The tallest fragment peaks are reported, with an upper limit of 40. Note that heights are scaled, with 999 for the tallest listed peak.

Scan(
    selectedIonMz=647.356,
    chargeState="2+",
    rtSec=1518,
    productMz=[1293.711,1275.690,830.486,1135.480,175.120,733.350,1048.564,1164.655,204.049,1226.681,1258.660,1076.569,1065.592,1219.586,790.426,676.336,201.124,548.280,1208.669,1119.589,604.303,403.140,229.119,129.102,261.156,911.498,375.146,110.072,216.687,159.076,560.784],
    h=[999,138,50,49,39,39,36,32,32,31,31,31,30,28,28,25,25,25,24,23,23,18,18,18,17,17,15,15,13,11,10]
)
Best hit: EVHGEAQRVLR
Confidence: 90%
Next best: none in contention
Molecular formula: C54H92N20O17; Theoretical neutral mass: 1292.6949 Da; Matched intensity: 65%; Bonds covered: 3 of 10; Source protein: Proteasome adapter and scaffold protein ECM29 (ECPAS, Q5VYK3); Residues: 529-539; Taxon: Homo sapiens
Annotation: 1293.71 -> precursor, 175.12 -> y(1), 1048.56 -> y(9)-NH3, 1164.66 -> y(10), 1065.59 -> y(9), 201.12 -> a(2), 1119.59 -> b(10), 229.12 -> b(2), 911.50 -> y(8)-NH3, 110.07 -> H immonium

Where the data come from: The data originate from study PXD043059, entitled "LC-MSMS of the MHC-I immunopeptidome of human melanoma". The origin of the sample is Homo sapiens. Conditions of this sample: extract: MHC class I immunoprecipitated peptides. Which protease was used? None; the peptides were measured undigested. Which instrument? orbitrap.